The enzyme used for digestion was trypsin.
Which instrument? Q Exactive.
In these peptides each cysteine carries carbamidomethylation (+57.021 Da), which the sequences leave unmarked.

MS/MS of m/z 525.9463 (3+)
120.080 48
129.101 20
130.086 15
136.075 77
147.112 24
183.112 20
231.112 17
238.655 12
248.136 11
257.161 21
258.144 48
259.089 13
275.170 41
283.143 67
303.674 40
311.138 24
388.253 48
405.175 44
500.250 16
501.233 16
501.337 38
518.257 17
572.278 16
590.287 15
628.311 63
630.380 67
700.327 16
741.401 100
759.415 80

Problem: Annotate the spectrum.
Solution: y(1) 147.112 | y(2) 275.170 | y(3) 388.253 | y(4) 501.337 | y(5) 630.380 | y(6) 759.415 | b(3) 405.175 | b(4) 518.257 | y(1)-18 129.101 | y(1)-17 130.086 | y(2)-18 257.161 | y(2)-17 258.144 | b(4)-18 500.250 | b(4)-17 501.233 | b(6)-18 700.327 | a(2) 248.136 | int EE 259.089 | immonium F 120.080

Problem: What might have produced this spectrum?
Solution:
1. QFEIAEVEELLQK - very strong

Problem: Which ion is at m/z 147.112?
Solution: The peak at m/z 147.112 is assigned to y(1), which represents the last residue (K), charge 1+.

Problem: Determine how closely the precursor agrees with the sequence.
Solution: m/z calculated: 525.9470. Resulting error: -1.3 ppm.

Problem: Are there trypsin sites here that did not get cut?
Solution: None were missed.